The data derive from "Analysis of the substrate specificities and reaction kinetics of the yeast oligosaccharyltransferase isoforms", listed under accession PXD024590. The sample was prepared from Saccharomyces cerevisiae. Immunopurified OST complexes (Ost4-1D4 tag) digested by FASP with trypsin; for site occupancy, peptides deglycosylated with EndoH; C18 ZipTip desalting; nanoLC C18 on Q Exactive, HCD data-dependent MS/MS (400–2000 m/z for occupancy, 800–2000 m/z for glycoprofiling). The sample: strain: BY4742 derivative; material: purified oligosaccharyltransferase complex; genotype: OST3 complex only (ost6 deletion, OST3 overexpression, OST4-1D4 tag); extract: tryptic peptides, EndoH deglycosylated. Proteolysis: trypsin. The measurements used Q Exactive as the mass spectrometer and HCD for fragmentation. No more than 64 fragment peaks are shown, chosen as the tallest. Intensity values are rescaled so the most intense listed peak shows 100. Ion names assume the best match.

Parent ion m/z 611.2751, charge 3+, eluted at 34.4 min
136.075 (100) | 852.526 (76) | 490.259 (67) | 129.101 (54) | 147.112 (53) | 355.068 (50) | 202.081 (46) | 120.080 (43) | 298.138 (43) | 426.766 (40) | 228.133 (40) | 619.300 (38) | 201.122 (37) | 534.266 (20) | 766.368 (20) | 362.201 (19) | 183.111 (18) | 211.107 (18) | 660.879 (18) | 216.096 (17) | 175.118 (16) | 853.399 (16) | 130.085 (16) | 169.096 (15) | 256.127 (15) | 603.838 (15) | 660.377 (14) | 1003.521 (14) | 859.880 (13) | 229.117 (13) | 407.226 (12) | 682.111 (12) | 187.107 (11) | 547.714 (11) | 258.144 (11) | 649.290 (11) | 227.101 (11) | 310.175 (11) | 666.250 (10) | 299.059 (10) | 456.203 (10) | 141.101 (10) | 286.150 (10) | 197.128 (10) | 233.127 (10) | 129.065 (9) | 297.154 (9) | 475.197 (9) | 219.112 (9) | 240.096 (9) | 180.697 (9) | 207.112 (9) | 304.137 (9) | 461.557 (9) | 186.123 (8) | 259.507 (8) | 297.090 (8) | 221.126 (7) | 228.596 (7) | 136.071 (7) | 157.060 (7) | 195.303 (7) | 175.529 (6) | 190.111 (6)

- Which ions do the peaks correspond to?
  147.11 y1 +K, 362.20 y3 +SQ, 490.26 y5 +GA, 619.30 y6 +E, 766.37 y7 +F, 853.40 y8 +S, 228.13 b2 +LN, 129.10 y1-H2O, 130.09 y1-NH3, 258.14 y2-NH3, 211.11 b2-NH3, 297.15 b3-H2O, 298.14 b3-NH3, 216.10 GAS internal, 120.08 F immonium, 136.08 Y immonium

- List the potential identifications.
  LNSAYDNNSSFEGASQK 99%